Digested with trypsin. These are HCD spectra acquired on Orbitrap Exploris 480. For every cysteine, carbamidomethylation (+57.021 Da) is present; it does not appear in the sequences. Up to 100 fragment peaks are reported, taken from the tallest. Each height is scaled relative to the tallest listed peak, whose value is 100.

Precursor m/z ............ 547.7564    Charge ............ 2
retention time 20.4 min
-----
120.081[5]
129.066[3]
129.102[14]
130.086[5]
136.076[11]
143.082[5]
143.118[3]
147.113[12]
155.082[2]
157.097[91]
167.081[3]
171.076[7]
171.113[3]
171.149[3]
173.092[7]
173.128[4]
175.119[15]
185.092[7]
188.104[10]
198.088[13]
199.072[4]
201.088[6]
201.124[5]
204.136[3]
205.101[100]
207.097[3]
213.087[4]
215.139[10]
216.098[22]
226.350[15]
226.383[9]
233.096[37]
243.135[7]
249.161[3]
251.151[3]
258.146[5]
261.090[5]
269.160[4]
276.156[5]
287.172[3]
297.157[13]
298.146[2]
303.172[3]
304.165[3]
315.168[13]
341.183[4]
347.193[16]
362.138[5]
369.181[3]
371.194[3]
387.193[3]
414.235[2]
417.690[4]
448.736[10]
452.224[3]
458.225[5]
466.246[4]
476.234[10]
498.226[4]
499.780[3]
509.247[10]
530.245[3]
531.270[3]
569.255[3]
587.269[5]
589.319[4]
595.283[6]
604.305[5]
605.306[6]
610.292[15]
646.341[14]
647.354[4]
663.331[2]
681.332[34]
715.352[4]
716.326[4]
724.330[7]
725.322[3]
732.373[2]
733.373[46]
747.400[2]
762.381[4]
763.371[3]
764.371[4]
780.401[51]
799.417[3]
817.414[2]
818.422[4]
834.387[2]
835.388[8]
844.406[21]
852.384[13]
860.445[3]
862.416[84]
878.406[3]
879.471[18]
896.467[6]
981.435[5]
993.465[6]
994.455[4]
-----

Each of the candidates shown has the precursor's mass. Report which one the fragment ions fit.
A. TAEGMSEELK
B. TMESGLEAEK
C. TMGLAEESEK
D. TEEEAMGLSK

Option B, TMESGLEAEK. The b and y ions that match come to 4 for A, 11 for B, 5 for C and 2 for D.

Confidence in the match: 99%
Peak assignments: y1+ = 147.113 | y2+ = 276.156 | y3+ = 347.193 | y4+ = 476.234 | y5+ = 589.319 | y6+ = 646.341 | y7+ = 733.373 | y8+ = 862.416 | y9+ = 993.465 | b2+ = 233.096 | b3+ = 362.138 | y1-H2O+ = 129.102 | y1-NH3+ = 130.086 | y2-H2O+ = 258.146 | y4-H2O+ = 458.225 | y8-H2O+ = 844.406 | a2+ = 205.101 | int. GLEA = 371.194